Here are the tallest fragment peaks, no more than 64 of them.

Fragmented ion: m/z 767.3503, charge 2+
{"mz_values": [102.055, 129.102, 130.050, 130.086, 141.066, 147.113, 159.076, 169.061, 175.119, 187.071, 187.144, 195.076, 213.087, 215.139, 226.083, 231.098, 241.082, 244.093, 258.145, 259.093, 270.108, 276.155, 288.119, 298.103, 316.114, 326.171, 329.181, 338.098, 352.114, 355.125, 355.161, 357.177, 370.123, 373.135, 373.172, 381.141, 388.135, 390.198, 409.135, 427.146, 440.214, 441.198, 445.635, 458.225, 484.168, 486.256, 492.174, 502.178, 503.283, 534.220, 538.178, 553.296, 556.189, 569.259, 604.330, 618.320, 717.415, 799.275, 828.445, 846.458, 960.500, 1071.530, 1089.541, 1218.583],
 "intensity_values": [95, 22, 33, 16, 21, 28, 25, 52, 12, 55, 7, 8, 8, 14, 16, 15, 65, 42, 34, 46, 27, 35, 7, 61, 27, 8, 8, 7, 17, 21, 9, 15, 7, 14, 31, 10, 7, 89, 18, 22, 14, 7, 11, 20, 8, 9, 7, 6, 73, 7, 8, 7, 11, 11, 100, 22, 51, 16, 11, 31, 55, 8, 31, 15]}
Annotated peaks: [(147.113, "y1"), (276.155, "y2"), (390.198, "y3"), (503.283, "y4"), (604.330, "y5"), (717.415, "y6"), (846.458, "y7"), (960.500, "y8"), (1089.541, "y9"), (1218.583, "y10"), (187.071, "b2"), (316.114, "b3"), (129.102, "y1-H2O"), (130.086, "y1-NH3"), (258.145, "y2-H2O"), (373.172, "y3-NH3"), (486.256, "y4-NH3"), (828.445, "y7-H2O"), (1071.530, "y9-H2O"), (169.061, "b2-H2O"), (298.103, "b3-H2O"), (427.146, "b4-H2O"), (556.189, "b5-H2O"), (799.275, "b7-H2O"), (102.055, "a1"), (159.076, "a2"), (288.119, "a3"), (187.144, "internal LT-CO"), (215.139, "internal LT"), (226.083, "internal EN-H2O"), (231.098, "internal EE-CO"), (241.082, "internal EE-H2O"), (244.093, "internal EN"), (259.093, "internal EE"), (329.181, "internal TLN"), (355.125, "internal EEN-H2O"), (357.177, "internal NEL"), (370.123, "internal EEE-H2O"), (373.135, "internal EEN"), (388.135, "internal EEE"), (458.225, "internal NELT"), (502.178, "internal EEEN")]
Rank 1: EGEEENELTLNEK
Reliability: 99%
Other candidates: n/a
Mods: none | Theoretical neutral mass: 1532.6842 Da | Precursor mass error: +1.2 ppm | Intensity explained: 82% | Cleavages seen: 11 of 12

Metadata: Source species: Homo sapiens. Conditions of this sample: clinical group: histologically normal; time: adult; material: adrenal gland; extract: basic reversed-phase peptide fractionation; method: basic reversed-phase fractionation, LTQ Orbitrap Velos; fraction: 21. Fragmentation used: HCD.